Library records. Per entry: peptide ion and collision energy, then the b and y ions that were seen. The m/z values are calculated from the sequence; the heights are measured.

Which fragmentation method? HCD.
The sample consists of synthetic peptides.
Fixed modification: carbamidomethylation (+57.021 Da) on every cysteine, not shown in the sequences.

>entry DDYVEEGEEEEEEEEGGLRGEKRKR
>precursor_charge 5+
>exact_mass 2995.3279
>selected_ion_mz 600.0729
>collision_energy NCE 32
558.296[100%] "y14+++"
601.310[90%] "y15+++"
515.281[77%] "y13+++"
394.124[73%] "b3"
294.209[56%] "y4++"
644.324[54%] "y16+++"
472.267[49%] "y12+++"
687.338[33%] "y17+++"
231.061[29%] "b2"
429.253[27%] "y11+++"
386.239[23%] "y10+++"
175.119[22%] "y1"
493.193[22%] "b4"
578.855[19%] "y10++"
749.360[16%] "y19+++"
707.897[14%] "y12++"
772.419[14%] "y13++"
643.376[12%] "y11++"
622.235[10%] "b5"
836.940[10%] "y14++"
792.374[7%] "y20+++"
835.388[7%] "y21+++"
387.241[5%] "y6++"
901.461[5%] "y15++"
751.278[4%] "b6"
303.214[3%] "y2"
730.352[3%] "y18+++"
808.300[3%] "b7"
937.342[3%] "b8"
965.982[3%] "y16++"
465.291[2%] "y7++"
550.344[2%] "y9++"
1030.504[2%] "y17++"
367.232[1%] "y9+++"
587.410[1%] "y4"
1066.385[1%] "b9"

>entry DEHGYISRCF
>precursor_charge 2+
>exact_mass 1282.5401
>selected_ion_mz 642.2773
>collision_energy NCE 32
902.419[100%] "y7"
520.243[52%] "y8++"
845.397[27%] "y6"
382.136[21%] "b3"
682.334[21%] "y5"
569.250[18%] "y4"
439.157[10%] "b4"
1039.478[8%] "y8"
602.221[7%] "b5"
326.117[5%] "y2"
584.764[4%] "y9++"
166.086[3%] "y1"
358.156[3%] "b6++"
482.218[3%] "y3"
559.738[3%] "b9++"
715.305[3%] "b6"
479.723[2%] "b8++"

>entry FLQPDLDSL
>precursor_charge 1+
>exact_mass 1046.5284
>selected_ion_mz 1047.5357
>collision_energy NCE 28
659.325[100%] "y6"
389.218[12%] "b3"
787.383[7%] "y7"
261.160[6%] "b2"
714.382[6%] "b6"
829.409[4%] "b7"
601.298[3%] "b5"
916.441[3%] "b8"
447.245[2%] "y4"
219.134[1%] "y2"

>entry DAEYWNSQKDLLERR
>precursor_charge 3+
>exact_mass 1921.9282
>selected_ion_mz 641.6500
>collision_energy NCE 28
722.886[100%] "y11++"
187.071[75%] "b2"
629.847[67%] "y10++"
804.418[67%] "y12++"
316.114[59%] "b3"
868.939[29%] "y13++"
175.119[27%] "y1"
572.825[22%] "y9++"
343.719[16%] "y5++"
686.431[14%] "y5"
801.458[13%] "y6"
331.220[11%] "y2"
166.114[10%] "y2++"
479.177[6%] "b4"
465.280[3%] "y7++"
529.309[3%] "y8++"
401.233[2%] "y6++"
460.263[2%] "y3"

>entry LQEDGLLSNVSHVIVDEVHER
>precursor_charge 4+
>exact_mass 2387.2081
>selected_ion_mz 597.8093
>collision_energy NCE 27
810.410[100%] "y14++"
242.150[70%] "b2"
866.952[70%] "y15++"
716.362[49%] "y19+++"
578.304[34%] "y15+++"
660.339[24%] "y11++"
540.609[22%] "y14+++"
766.894[22%] "y13++"
673.348[17%] "y18+++"
883.427[15%] "y7"
952.005[15%] "y17++"
784.358[14%] "y6"
635.006[12%] "y17+++"
709.873[12%] "y12++"
441.220[11%] "y3"
371.193[9%] "b3"
616.823[9%] "y10++"
656.325[9%] "b6"
996.511[9%] "y8"
442.217[8%] "y7++"
270.648[7%] "y4++"
759.049[7%] "y20+++"
548.293[6%] "y9++"
304.162[5%] "y2"
511.599[5%] "y13+++"
540.289[5%] "y4"
615.999[5%] "y16+++"
669.331[5%] "y5"
1009.519[5%] "y18++"
221.114[4%] "y3++"
335.169[4%] "y5++"
696.859[4%] "b13++"
923.495[4%] "y16++"
1095.579[4%] "y9"
175.119[3%] "y1"
392.683[3%] "y6++"
473.584[3%] "y12+++"
486.219[3%] "b4"
498.759[3%] "y8++"
543.241[3%] "b5"
769.409[3%] "b7"
411.551[2%] "y10+++"
860.449[2%] "b16++"
924.971[2%] "b17++"